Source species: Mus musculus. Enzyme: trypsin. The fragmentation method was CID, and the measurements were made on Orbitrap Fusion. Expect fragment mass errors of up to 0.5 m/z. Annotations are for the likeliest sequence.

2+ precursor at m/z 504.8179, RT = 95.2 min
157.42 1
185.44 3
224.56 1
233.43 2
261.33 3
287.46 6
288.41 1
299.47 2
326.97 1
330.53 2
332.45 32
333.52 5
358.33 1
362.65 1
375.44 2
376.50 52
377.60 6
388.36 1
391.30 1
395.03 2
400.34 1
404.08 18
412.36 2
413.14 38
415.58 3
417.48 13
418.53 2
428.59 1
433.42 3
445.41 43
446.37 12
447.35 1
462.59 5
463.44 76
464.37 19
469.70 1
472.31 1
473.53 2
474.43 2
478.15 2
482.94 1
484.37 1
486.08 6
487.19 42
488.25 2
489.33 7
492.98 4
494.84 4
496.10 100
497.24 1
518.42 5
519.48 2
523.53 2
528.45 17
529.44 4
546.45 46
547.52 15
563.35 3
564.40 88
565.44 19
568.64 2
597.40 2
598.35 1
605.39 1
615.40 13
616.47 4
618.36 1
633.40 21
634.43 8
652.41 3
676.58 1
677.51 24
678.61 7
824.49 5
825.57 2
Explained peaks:
376.50 y1
463.44 y2
564.40 y3
677.51 y4
824.49 y5
413.14 y5++
332.45 b3
445.41 b4
546.45 b5
633.40 b6
404.08 y5-H2O++
528.45 b5-H2O
615.40 b6-H2O
417.48 a4
518.42 a5
496.10 precursor-H2O++
377.60 y1 iso1
446.37 b4 iso1
464.37 y2 iso1
529.44 b5-H2O iso1
547.52 b5 iso1
565.44 y3 iso1
616.47 b6-H2O iso1
634.43 b6 iso1
678.61 y4 iso1
825.57 y5 iso1
Candidate sequences:
1) ALFLTSK[TMT6plex] (confident, 99%)
PTMs: a TMT 6/10/11-plex tag on K7
Monoisotopic mass: 1007.6218 Da
Error: -0.6 ppm
Share of listed intensity explained: 82%
Bond coverage: 5 of 6
Species: Mus musculus
Observed mass: 1007.621 Da
Residues the ladder does not order: A1-L2